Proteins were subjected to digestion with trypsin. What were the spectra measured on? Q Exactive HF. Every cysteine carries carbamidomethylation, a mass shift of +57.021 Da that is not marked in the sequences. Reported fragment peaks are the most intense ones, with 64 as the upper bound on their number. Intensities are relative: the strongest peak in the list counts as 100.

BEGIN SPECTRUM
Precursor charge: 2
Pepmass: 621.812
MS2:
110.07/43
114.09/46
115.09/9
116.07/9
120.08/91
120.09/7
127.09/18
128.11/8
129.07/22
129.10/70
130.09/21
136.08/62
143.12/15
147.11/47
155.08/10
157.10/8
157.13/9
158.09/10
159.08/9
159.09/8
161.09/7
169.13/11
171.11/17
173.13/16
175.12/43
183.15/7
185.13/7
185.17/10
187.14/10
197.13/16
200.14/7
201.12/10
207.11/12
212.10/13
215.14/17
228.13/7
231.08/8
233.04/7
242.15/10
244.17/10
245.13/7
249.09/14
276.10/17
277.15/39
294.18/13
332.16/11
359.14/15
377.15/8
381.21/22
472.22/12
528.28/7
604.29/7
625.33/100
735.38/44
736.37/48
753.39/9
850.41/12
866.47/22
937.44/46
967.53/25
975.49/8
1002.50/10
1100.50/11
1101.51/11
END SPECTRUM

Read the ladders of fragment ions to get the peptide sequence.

The 2+ precursor at m/z 621.812 corresponds to a neutral mass of 1241.609 Da.

y series, read from the C-terminus, beginning at water plus a proton (19.018):
y1 147.11: +128.09 = K
y2 294.18: +147.07 = F
y3 381.21: +87.03 = S
y4 528.28: +147.07 = F
y5 625.33: +97.05 = P
y6 753.39: +128.06 = Q
y7 866.47: +113.08 = L/I
y8 967.53: +101.06 = T
From the last y ion to the intact peptide (MH+): 275.09 = tentatively M(+15.99) + Q, order unknown

From the N-terminus, the b series, with one proton (1.007) as its origin:
b ion 129.07: +128.06 = tentatively Q, or A + G, order unknown
b ion 276.10: +147.03 = M(+15.99)
b ion 377.15: +101.05 = T

These steps get as far as [128.06]M(ox)TLQPFSFK, leaving the gaps open. L stands for leucine or isoleucine, which have the same mass.

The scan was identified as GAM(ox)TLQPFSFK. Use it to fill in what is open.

The gap of 128.06 is GA, calculated 128.059.
Calculated mass 1241.611 Da; observed 1241.609 Da.

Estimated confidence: high
Peak annotations:
120.08,Imm-F
129.07,b2
129.10,y1-H2O
130.09,y1-NH3
147.11,y1
187.14,internal TL-CO
197.13,internal TL-H2O
212.10,b3-CH4SO
215.14,internal TL
231.08,internal M(ox)T-H2O
242.15,internal LQ
245.13,internal PF
249.09,internal M(ox)T
276.10,b3
277.15,y2-NH3
294.18,y2
332.16,internal PFS
359.14,b4-H2O
377.15,b4
381.21,y3
472.22,b5-H2O
528.28,y4
625.33,y5
735.38,y6-H2O
736.37,y6-NH3
753.39,y6
866.47,y7
967.53,y8